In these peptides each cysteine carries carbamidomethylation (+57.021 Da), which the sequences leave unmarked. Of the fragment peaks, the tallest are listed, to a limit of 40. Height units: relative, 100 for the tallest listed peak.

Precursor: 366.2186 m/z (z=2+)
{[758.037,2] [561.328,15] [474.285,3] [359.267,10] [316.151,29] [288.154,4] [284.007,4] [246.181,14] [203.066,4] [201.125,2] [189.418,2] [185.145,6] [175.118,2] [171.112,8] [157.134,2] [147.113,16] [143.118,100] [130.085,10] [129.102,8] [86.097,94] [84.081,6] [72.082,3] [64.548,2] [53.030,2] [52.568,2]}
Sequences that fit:
1. GLSDLVK [99%]
Formula: C32H58N8O11; Monoisotopic mass: 730.4225 Da; Precursor error: +0.2 ppm; Cleavages seen: 5 of 6; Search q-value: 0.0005; Protein: Xaa-Pro dipeptidyl-peptidase (pepX, Q04L26); Residues: 183-189; Order not fixed by the main ion series: G1-L2
Ion assignments: a2 (143.118) | imm. L/I (86.097) | int LSD (316.151) | y1 (147.113) | y5 (561.328) | y2 (246.181) | y1-NH3 (130.085) | y3 (359.267) | y1-H2O (129.102) | b2 (171.112) | imm. K-NH3 (84.081) | int SD (203.066) | imm. V (72.082) | y4 (474.285) | int LS (201.125)

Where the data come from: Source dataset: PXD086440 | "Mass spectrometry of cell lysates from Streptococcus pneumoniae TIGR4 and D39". The study's record names Streptococcus pneumoniae TIGR4 and Streptococcus pneumoniae D39. Filtered lysates separated on Superdex 75 SEC; fractions 4-5 concentrated (10 kDa cutoff), run on 12% SDS-PAGE, Coomassie-stained bands excised and trypsin-digested; LC-MS/MS on Q Exactive HF. The enzyme used for digestion was trypsin. The experiment used Q Exactive HF as its mass spectrometer.